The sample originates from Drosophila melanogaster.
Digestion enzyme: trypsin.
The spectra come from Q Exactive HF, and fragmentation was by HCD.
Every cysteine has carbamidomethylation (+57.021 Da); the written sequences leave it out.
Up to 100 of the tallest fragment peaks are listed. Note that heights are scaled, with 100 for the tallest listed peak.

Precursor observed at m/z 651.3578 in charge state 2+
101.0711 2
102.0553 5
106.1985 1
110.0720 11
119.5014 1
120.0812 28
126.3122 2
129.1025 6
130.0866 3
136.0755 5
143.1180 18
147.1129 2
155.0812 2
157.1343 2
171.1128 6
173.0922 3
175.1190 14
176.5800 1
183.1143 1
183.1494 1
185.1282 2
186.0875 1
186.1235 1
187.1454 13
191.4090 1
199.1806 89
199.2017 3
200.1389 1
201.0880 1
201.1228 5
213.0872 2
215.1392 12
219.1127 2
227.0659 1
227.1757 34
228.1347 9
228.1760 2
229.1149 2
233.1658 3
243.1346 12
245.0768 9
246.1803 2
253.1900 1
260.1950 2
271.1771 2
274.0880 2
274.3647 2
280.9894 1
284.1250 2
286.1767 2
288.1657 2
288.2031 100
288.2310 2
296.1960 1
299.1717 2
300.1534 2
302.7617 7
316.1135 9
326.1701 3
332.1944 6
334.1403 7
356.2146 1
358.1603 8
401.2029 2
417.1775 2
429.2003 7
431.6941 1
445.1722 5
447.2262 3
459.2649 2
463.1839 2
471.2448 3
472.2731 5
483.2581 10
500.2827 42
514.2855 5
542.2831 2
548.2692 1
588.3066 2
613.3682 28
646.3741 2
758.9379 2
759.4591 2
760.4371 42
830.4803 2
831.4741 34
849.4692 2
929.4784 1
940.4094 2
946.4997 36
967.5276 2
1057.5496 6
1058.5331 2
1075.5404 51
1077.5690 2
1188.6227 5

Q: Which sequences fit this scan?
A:
- LLEDAFLPDLR (confident)

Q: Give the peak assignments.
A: 102.0553 is Imm-E; 120.0812 is Imm-F; 175.1190 is y1+; 199.1806 is a2+; 213.0872 is int(PD); 215.1392 is int(LE-CO); 219.1127 is int(AF); 227.0659 is int(ED-H2O); 227.1757 is b2+; 243.1346 is int(LE); 245.0768 is int(ED); 271.1771 is y2-NH3+; 288.2031 is y2+; 316.1135 is int(EDA); 326.1701 is int(LPD); 332.1944 is int(AFL); 334.1403 is int(DAF); 356.2146 is b3+; 358.1603 is int(LED); 429.2003 is int(LEDA); 447.2262 is int(DAFL); 463.1839 is int(EDAF); 471.2448 is b4+; 483.2581 is y4-NH3+; 500.2827 is y4+; 514.2855 is a5+; 542.2831 is b5+; 613.3682 is y5+; 760.4371 is y6+; 831.4741 is y7+; 929.4784 is y8-NH3+; 946.4997 is y8+; 1075.5404 is y9+; 1188.6227 is y10+